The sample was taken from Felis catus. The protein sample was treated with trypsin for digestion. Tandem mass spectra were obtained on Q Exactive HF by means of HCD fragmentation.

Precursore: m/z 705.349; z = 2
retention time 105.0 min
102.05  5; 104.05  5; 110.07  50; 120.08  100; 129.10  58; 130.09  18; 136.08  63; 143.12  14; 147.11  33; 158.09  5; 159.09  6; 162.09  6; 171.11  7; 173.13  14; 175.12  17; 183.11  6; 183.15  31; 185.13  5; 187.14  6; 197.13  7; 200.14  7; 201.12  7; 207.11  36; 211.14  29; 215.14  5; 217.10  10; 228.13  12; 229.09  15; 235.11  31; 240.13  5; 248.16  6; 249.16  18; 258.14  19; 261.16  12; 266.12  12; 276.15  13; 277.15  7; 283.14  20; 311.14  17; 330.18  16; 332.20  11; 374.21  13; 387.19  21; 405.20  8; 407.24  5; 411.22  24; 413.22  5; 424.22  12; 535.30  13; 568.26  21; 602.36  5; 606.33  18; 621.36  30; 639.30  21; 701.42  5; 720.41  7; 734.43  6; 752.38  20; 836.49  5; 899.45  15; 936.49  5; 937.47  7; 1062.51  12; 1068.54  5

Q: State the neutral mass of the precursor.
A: 1408.683 Da. Working: subtract the proton mass 1.00728 from the m/z, then multiply by 2.

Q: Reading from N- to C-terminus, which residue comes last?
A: K (lysine).

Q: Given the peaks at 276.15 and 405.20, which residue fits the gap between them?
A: Taking the difference yields 129.05, in agreement with glutamate (E), residue mass 129.04.

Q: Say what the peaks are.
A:
147.11: y1 +K
276.15: y2 +E
405.20: y3 +E
568.26: y4 +Y
639.30: y5 +A
752.38: y6 +L
899.45: y7 +F
1062.51: y8 +Y
235.11: b2 +FS
129.10: y1-H2O
130.09: y1-NH3
258.14: y2-H2O
387.19: y3-H2O
217.10: b2-H2O
330.18: b3-H2O
207.11: a2
173.13: internal SI-CO
183.11: internal SI-H2O
185.13: internal LA
201.12: internal SI
249.16: internal IY-CO
261.16: internal FL
277.15: internal IY
283.14: internal YF-CO
311.14: internal YF
332.20: internal FLA
424.22: internal IYF
102.05: imm(E)
120.08: imm(F)
136.08: imm(Y)

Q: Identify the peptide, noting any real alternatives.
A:
1. FSIYFLAYEEK (confident, 99%)

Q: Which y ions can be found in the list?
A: y1, y2, y3, y4, y5, y6, y7 and y8.

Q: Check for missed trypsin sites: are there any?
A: Zero missed sites.

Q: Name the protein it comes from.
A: Lactoylglutathione lyase (GLO1, A0ABI7ZTF7), residues 68 to 78.